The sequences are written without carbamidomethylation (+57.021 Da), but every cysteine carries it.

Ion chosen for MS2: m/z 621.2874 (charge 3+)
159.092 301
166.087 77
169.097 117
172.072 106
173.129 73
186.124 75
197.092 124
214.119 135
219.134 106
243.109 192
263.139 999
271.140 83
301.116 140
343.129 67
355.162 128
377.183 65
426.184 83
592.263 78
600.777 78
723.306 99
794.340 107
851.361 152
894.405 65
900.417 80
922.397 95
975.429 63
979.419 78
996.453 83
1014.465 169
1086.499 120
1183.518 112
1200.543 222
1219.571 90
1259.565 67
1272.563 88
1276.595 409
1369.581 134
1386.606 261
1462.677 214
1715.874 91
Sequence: VNGEWGNEEREGKNPF
Estimated confidence: 0.99
Could also be: none found
Elemental formula: C80H116N24O28
Precursor error: +0.7 ppm
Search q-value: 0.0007
Source protein: 32 kDa beta-galactoside-binding lectin lec-3 (lec-3, Q09581)
Protein positions: 220-235
Protein's organism: Caenorhabditis elegans
Measured neutral mass: 1860.840 Da
Residues whose order the peaks leave open: V1-N2, N7-K13
Explained peaks: 159.09: immonium W, 166.09: y1, 172.07: NG internal, 186.12: a2, 197.09: b2-NH3, 214.12: b2, 263.14: y2, 271.14: b3, 301.12: NGE internal, 377.18: y3, 1219.57: y10, 1259.57: y11-NH3, 1276.60: y11, 1462.68: y12

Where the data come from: Organism: Caenorhabditis elegans. Experimental condition: strain: syp-4::ha(ie29); gfp::cosa-1(meIs8); genotype: HA-tagged SYP-4, GFP-tagged COSA-1; material: meiotic nuclei from germline; time: young adult (48 hours after L1); medium: peptone-enriched nematode growth medium with E. coli OP50; treatment: bait: anti-HA antibody (SYP-4::HA); extract: anti-HA immunoprecipitation, in-gel digestion. Peptides were produced with chymotrypsin as the protease.